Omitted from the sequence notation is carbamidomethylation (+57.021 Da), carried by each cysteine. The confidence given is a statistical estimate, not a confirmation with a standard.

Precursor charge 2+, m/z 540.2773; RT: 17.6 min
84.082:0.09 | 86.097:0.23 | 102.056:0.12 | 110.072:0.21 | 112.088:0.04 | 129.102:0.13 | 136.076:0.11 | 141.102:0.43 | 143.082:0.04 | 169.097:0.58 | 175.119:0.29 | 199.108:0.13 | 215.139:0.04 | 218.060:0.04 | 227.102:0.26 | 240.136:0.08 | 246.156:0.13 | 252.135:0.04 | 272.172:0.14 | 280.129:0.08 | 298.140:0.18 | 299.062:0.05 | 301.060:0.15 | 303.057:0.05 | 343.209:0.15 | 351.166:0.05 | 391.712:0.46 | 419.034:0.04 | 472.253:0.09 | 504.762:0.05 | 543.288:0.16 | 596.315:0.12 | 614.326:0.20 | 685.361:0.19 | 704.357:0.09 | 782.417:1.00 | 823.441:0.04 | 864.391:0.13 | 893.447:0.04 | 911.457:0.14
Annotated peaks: 175.119 (y1), 272.172 (y2), 343.209 (y3), 472.253 (y4), 543.288 (y5), 614.326 (y6), 685.361 (y7), 782.417 (y8), 391.712 (y8++), 911.457 (y9), 504.762 (y10++), 169.097 (b2), 298.140 (b3), 596.315 (y6-H2O), 893.447 (y9-H2O), 280.129 (b3-H2O), 141.102 (a2), 143.082 (int. AA), 199.108 (int. PE-CO), 227.102 (int. PE), 240.136 (int. PAA), 102.056 (E immonium), 112.088 (R-NH3 immonium)
Interpretation: APEPAAAEAPR [99%]
Mods: none
Elemental formula: C46H74N14O16
Calculated mass: 1078.5407 Da
Error: -0.6 ppm
Share of listed intensity explained: 75%
Bond coverage: 10 of 10
Protein: Ribonuclease E (FRAAL1923, Q0RPG0)
Peptide ends: one end was not made by the enzyme

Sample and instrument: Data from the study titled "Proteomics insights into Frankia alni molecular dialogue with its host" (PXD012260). The biological source of the sample is Frankia alni ACN14a. Conditions of this sample: strain: ACN14a. The proteins underwent trypsin digestion. MS/MS acquired on Q Exactive.